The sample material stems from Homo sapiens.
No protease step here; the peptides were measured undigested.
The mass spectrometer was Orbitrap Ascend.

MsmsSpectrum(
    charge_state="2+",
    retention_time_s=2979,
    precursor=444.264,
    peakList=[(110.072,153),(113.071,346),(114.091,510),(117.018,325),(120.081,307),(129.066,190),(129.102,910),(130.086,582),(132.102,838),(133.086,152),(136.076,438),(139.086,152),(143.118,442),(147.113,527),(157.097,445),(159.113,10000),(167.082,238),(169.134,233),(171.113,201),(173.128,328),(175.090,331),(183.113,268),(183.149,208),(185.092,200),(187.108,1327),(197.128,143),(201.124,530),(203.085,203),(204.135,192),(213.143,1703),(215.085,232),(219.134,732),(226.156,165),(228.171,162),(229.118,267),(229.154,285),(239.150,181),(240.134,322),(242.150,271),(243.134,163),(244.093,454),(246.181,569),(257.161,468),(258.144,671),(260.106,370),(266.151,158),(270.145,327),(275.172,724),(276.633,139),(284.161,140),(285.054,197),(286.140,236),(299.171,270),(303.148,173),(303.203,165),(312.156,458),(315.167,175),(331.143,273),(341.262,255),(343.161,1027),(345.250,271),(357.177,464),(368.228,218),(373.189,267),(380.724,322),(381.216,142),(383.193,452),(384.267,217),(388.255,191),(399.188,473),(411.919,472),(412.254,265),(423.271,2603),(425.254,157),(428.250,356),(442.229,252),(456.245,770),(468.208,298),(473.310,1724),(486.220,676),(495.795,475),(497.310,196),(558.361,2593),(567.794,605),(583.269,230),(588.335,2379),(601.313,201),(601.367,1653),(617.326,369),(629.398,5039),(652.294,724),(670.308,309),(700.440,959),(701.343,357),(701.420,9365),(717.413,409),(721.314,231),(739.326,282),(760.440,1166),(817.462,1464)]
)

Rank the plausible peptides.
#1 SVLDGAVVK (0.99)

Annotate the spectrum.
159.11 is a2; 701.42 is y7; 588.34 is y6; 473.31 is y5; 187.11 is b2; 343.16 is internal DGAV; 129.10 is y1-H2O; 130.09 is y1-NH3; 246.18 is y2; 147.11 is y1; 357.18 is internal LDGA; 244.09 is internal DGA; 229.15 is y2-NH3; 345.25 is y3; 286.14 is internal LDG; 228.17 is y2-H2O
Probably mixed in: AGMALGIQK/2 at m/z 444.75, with 129.07 is b2; 260.11 is b3; 275.17 is y2; 331.14 is b4; 388.26 is y3; 558.36 is y5; 629.40 is y6; 760.44 is y7; 817.46 is y8